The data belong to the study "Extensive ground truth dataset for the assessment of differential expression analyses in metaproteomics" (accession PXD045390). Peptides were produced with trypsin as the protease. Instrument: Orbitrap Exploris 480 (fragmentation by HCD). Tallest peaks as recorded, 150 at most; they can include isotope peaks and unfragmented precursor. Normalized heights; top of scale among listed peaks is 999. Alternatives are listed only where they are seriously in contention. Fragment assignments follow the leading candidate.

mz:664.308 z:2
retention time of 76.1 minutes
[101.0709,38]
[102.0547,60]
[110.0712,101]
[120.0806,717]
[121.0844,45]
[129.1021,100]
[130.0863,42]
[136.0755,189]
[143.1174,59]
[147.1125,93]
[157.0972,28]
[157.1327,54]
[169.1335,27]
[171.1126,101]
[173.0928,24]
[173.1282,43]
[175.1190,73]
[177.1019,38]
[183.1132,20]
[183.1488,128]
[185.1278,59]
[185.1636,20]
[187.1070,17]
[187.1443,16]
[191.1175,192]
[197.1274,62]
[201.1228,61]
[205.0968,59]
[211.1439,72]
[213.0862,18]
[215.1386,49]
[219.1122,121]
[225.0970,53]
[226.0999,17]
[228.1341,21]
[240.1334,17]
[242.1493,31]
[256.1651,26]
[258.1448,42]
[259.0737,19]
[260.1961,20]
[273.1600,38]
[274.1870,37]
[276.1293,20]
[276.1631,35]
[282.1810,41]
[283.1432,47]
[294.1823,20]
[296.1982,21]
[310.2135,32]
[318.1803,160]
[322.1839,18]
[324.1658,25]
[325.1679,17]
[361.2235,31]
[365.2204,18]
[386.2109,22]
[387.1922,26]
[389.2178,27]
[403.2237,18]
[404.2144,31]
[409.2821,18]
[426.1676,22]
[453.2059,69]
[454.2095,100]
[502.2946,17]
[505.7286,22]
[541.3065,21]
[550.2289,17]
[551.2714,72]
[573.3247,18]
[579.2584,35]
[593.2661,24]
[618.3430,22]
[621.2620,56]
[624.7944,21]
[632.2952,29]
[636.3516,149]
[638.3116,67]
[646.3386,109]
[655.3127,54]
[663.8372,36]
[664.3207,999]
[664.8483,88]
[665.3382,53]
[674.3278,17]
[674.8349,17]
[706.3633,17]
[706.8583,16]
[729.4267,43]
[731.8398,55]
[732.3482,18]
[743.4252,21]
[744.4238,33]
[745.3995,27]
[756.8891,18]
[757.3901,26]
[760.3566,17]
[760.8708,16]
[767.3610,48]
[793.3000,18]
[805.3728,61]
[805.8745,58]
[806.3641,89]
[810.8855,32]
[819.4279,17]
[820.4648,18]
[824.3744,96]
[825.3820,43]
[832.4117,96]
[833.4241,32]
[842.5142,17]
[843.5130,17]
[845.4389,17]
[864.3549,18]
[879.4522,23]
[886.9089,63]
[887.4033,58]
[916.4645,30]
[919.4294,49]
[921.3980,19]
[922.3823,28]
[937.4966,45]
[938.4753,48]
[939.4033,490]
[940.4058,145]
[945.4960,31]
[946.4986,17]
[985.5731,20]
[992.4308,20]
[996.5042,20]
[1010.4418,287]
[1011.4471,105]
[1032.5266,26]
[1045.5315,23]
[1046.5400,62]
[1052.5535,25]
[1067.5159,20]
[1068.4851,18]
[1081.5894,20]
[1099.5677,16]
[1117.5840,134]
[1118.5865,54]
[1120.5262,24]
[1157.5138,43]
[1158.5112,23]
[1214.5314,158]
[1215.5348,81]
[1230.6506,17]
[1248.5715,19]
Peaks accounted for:
- immonium Q, 101.0709
- immonium E, 102.0547
- immonium F, 120.0806
- immonium F iso1, 121.0844
- y1-H2O, 129.1021
- y1-NH3, 130.0863
- a2, 143.1174
- y1, 147.1125
- b2, 171.1126
- internal GF-CO, 177.1019
- internal FA-CO, 191.1175
- internal GF, 205.0968
- internal FA, 219.1122
- y2-H2O, 258.1448
- b3, 318.1803
- a4, 361.2235
- b4, 389.2178
- y3, 404.2144
- y9++, 505.7286
- y10++, 579.2584
- y5, 638.3116
- precursor-H2O++, 655.3127
- y6, 767.3610
- y7-H2O, 806.3641
- y7, 824.3744
- y7 iso1, 825.3820
- y8-H2O, 921.3980
- y8-NH3, 922.3823
- y8, 939.4033
- y8 iso1, 940.4058
- y9-H2O, 992.4308
- y9, 1010.4418
- y9 iso1, 1011.4471
- y10, 1157.5138
- y10 iso1, 1158.5112
- y11, 1214.5314
- y11 iso1, 1215.5348
Peptide: IGFAN[Deamidated]GESFQEK (confidence 99%)
Modifications: deamidation on N5
Theoretical neutral mass: 1326.6092 Da
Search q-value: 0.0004
Neutral mass: 1326.601 Da
Order not fixed by the main ion series: S8-F9, Q10-E11